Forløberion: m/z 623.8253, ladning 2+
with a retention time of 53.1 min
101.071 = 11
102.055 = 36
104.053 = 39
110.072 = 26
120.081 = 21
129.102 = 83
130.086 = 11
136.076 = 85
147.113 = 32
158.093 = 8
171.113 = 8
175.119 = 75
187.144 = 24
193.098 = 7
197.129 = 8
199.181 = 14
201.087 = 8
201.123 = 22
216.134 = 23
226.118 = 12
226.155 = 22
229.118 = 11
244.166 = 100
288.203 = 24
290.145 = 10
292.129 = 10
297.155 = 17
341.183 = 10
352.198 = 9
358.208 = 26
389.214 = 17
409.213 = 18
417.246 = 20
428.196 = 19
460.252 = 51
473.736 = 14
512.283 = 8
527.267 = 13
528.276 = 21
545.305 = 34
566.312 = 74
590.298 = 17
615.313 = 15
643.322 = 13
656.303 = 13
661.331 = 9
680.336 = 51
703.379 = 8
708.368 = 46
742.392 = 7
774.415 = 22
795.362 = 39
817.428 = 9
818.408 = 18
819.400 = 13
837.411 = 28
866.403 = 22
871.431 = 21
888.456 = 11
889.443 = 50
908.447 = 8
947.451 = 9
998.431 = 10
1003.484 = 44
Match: DIREFIDNPK
Conf.: 0.99
Calculated mass: 1245.6354 Da
Precursor mass error: +0.6 ppm
Share of listed intensity explained: 40%
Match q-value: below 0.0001
Taxon: Mus musculus
Observed mass: 1245.636 Da
Order not fixed by the main ion series: R3-F5
Fragment ions:
147.11,y1
244.17,y2
358.21,y3
566.31,y9++
229.12,b2
661.33,b5
774.42,b6
889.44,b7
1003.48,b8
129.10,y1-H2O
130.09,y1-NH3
226.16,y2-H2O
341.18,y3-NH3
643.32,b5-H2O
871.43,b7-H2O
201.12,a2
615.31,parent-NH3++
102.06,imm(E)
120.08,imm(F)
Likely interfering peptide: SKPGAAMVEMADGYAVDR, charge 3, m/z 623.29; its peaks: y1 175.12, b2 216.13, y2 290.15, y3 389.21, y4 460.25, b6 512.28, y6 680.34, b8 742.39, y7 795.36, y8 866.40

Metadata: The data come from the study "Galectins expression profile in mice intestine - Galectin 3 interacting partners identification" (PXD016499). The sample analysed here came from Mus musculus. Experimental condition: strain: C57BL/6; material: jejunum enterocytes. Digest: trypsin. The technique used to fragment the peptides was HCD.